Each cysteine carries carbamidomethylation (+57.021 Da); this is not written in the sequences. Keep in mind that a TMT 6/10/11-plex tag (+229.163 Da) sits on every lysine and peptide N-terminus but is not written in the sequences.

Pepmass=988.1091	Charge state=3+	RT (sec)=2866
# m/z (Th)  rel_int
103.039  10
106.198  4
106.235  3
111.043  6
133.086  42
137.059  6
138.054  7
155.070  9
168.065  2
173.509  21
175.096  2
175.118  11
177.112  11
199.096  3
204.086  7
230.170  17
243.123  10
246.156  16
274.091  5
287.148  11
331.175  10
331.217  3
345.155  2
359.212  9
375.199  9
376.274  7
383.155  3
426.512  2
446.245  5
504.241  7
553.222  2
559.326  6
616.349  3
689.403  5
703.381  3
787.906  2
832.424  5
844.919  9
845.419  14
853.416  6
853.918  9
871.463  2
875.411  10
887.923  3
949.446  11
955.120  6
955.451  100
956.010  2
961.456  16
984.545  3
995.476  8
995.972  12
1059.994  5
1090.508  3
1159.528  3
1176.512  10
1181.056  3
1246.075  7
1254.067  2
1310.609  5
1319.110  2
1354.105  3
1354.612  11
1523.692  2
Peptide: ESLGSEEES[Phospho]GKDWDELEEEAR (99%)
PTMs: phosphorylation on S9
Molecular formula: C115[13C]8H191N28[15N]2O52P
Calculated mass: 2961.3170 Da
Matched intensity: 52%
Backbone bonds with an ion: 14 of 20
Residues whose order the peaks leave open: G10-D12, W13-D14, E15-E17
What each peak is:
175.12: y1
230.17: whole tag
246.16: y2
331.22: a1
359.21: b1
375.20: y3
446.25: b2
504.24: y4
559.33: b3
616.35: b4
703.38: b5
832.42: b6
844.92: b12-H3PO4^2+
845.42: b12-H3PO4^2+ M+1
853.42: y12^2+
853.92: y12^2+ M+1
875.41: y7
887.92: y13-H3PO4^2+
955.45: prec-H3PO4^3+
995.48: b14-H3PO4^2+
995.97: b14-H3PO4^2+ M+1
1059.99: b15-H3PO4^2+
1090.51: b8
1159.53: b9-H3PO4
1176.51: y9
1181.06: b17-H3PO4^2+

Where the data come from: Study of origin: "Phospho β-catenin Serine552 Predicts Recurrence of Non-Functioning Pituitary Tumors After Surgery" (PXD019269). The biological source of the sample is Homo sapiens. The sample: material: pituitary tumour tissue; clinical group: non-functioning pituitary tumour; extract: TiO2 phosphopeptide enrichment; tmt channels: non-invasive/non-recurrent (126), invasive (127, 129), recurrent (130); fraction: bRPLC fraction 11. Cleavage enzyme: trypsin. Spectra were acquired by HCD fragmentation; the instrument was LTQ Orbitrap.